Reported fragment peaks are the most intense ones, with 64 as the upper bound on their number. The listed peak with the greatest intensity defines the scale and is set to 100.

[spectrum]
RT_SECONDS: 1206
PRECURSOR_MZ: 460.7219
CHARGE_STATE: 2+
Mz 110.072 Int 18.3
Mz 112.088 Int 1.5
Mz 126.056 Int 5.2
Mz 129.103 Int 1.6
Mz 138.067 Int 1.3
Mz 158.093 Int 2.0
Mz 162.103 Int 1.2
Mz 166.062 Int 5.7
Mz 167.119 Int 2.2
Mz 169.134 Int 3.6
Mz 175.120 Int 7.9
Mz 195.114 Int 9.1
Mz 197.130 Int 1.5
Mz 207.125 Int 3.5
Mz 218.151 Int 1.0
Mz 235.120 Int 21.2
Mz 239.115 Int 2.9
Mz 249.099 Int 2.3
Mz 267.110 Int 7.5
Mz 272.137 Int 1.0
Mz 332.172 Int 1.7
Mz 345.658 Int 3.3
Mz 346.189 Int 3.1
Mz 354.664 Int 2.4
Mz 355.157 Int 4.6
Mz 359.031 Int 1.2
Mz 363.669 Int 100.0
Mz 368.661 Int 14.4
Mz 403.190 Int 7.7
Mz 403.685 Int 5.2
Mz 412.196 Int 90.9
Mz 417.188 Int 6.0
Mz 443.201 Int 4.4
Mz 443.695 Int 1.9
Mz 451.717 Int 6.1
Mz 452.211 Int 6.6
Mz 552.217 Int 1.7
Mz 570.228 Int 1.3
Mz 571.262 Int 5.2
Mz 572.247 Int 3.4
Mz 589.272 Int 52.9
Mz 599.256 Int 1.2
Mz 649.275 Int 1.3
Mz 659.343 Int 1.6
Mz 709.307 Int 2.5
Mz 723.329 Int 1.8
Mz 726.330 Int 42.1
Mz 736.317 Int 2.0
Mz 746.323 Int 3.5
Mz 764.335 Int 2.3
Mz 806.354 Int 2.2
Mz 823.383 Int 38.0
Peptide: PPHENGNR
Conf.: 99%
Modified residues: none
Formula: C37H57N15O13
Calculated mass: 919.4260 Da
Matched intensity: 88%
Cleavages seen: 4 of 7
Stretches of unproven order: E4-N7
Assignments: 175.12 [y1+]; 589.27 [y5+]; 726.33 [y6+]; 363.67 [y6++]; 823.38 [y7+]; 412.20 [y7++]; 195.11 [b2+]; 332.17 [b3+]; 746.32 [b7+]; 158.09 [y1-NH3+]; 272.14 [y2-NH3+]; 571.26 [y5-H2O+]; 572.25 [y5-NH3+]; 709.31 [y6-NH3+]; 354.66 [y6-H2O++]; 355.16 [y6-NH3++]; 806.35 [y7-NH3+]; 403.19 [y7-H2O++]; 403.69 [y7-NH3++]; 443.20 [b4-H2O+]; 167.12 [a2+]; 451.72 [precursor-H2O++]; 452.21 [precursor-NH3++]; 207.13 [internal-PH-CO]; 235.12 [internal-PH]; 239.12 [internal-HE-CO]; 249.10 [internal-HE-H2O]; 267.11 [internal-HE]; 649.28 [internal-PHENGN]; 110.07 [immonium H]; 112.09 [immonium R-NH3]

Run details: The sample was taken from Homo sapiens. Fragmentation was done with HCD.